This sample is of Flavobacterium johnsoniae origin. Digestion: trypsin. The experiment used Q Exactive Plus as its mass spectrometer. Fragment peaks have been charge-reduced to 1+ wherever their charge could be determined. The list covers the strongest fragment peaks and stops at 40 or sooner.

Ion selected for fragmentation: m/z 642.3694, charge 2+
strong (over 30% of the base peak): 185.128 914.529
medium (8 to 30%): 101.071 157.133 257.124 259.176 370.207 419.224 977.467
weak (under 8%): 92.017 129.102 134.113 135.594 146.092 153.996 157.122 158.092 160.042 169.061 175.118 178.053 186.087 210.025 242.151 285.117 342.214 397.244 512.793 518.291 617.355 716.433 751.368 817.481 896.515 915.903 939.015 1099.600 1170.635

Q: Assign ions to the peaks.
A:
- 914.53: y9
- 185.13: b2
- 157.13: a2
- 101.07: immonium Q
- 257.12: internal AGQ
- 419.22: y4
- 370.21: b4
- 1099.60: y11
- 518.29: y5
- 186.09: internal GQ
- 617.36: y6
- 1170.64: y12
- 716.43: y7
- 397.24: internal PTVV
- 242.15: b3
- 817.48: y8
- 129.10: y1-18
- 896.52: y9-18
- 512.79: y10-18^2
- 158.09: internal GQ-28
- 342.21: a4

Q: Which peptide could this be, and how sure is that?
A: IAGQPTVVVTGNK (prob. 0.99)

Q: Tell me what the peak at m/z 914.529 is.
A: What appears at m/z 914.529 is y9, namely the last 9 residues (PTVVVTGNK), charge 1+.

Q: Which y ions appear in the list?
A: y4, y5, y6, y7, y8, y9, y11 and y12.

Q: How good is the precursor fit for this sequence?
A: The calculated m/z comes out at 642.3695, for an error of -0.2 ppm.

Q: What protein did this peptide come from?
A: GldM (gldM, Q5EGM3), residues 455 to 467 (shared; other genes: 1).